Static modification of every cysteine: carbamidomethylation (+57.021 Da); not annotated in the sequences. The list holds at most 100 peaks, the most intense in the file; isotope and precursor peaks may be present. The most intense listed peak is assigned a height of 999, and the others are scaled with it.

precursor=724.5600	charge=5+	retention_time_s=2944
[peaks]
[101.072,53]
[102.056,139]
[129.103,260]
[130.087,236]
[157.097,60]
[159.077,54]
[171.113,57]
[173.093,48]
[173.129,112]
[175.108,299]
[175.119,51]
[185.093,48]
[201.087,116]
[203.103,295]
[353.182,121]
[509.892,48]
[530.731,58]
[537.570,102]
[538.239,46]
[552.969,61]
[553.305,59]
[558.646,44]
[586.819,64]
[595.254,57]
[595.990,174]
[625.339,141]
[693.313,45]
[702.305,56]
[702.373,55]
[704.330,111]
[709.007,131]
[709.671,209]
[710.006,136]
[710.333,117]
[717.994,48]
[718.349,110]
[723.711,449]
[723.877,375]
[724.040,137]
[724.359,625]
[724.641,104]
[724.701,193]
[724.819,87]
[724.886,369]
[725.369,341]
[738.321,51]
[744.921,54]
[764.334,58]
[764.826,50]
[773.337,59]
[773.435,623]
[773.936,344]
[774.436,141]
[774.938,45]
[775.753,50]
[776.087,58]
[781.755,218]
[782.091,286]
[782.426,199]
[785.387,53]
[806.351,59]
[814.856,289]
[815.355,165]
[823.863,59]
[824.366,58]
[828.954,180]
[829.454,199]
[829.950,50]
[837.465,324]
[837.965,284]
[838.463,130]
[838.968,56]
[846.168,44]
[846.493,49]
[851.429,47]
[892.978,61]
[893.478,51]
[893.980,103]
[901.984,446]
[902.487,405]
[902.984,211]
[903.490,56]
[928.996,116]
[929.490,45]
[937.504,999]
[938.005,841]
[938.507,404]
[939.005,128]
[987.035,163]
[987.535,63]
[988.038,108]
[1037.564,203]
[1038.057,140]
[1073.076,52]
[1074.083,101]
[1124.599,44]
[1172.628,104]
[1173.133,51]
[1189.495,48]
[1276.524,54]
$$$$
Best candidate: TTDEGAKNNEESPTATVAEQGEDITSKKDRGVLK (confidence 99%)
Modified residues: none | Formula: C148H248N44O61 | Calculated monoisotopic mass: 3617.7657 Da | Error: -0.6 ppm | Bond coverage: 12 of 33 | Protein: Peptidyl-prolyl cis-trans isomerase FKBP5 (FKBP5, Q13451) | Position in protein: 2-35 | Protein's organism: Homo sapiens | Neutral mass: 3617.764 Da | Residues the ladder does not order: D3-E10, P13-T14, E22-K34
Fragment annotation: y13^2 744.921, y14^2 +G 773.435, y15^2 +Q 837.465, y15^3 558.646, y16^2 +E 901.984, y17^2 +A 937.504, y17^3 625.339, y18^2 +V 987.035, y19^2 +T 1037.564, y20^2 +A 1073.076, y22^3 +PT 781.755, b2 +TT 203.103, b10^2 530.731, b11 +E 1189.495, b11^2 595.254, b12 +S 1276.524, b15^2 +PTA 773.337, b16^2 +T 823.863, y1-18 129.103, y1-17 130.087, y15-17^2 828.954, y16-18^2 892.978, y17-17^2 928.996, b2-18 185.093, b15-18^2 764.334, b15-17^2 764.826, b16-18^2 814.856, a2 175.108, int GV 157.097, int VA 171.113, int TA 173.093, int AE 201.087, Imm-Q 101.072, Imm-E 102.056, y14^2 iso1 773.936, y14^2 iso2 774.436, y14^2 iso3 774.938, y22^3 iso1 782.091, y22^3 iso2 782.426, b16-18^2 iso1 815.355, b16^2 iso1 824.366, y15-17^2 iso1 829.454, y15-17^2 iso2 829.950, y15^2 iso1 837.965, y15^2 iso2 838.463, y15^2 iso3 838.968, y16-18^2 iso1 893.478, y16-18^2 iso2 893.980, y16^2 iso1 902.487, y16^2 iso2 902.984, y16^2 iso3 903.490, y17-17^2 iso1 929.490, y17^2 iso1 938.005, y17^2 iso2 938.507, y17^2 iso3 939.005, y18^2 iso1 987.535, y18^2 iso2 988.038, y19^2 iso1 1038.057

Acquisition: The sample was obtained from Homo sapiens. The study develops serial RNA interactome capture (serIC), repeated oligo-dT purification of UV-crosslinked poly(A) RNA-protein complexes, and applies it to nuclei of proliferating K562 cells to define the nuclear RNA-binding proteome. UV-crosslinked samples are compared with non-crosslinked controls across several replicate experiments. Whole proteomes of nuclear and cytoplasmic fractions are also measured for protein abundance. Experimental condition: strain: K562; material: cytoplasmic fraction; extract: total protein; method: nanoLC-MS/MS Q Exactive Plus, data-dependent. The proteins underwent trypsin digestion. Fragmentation | HCD.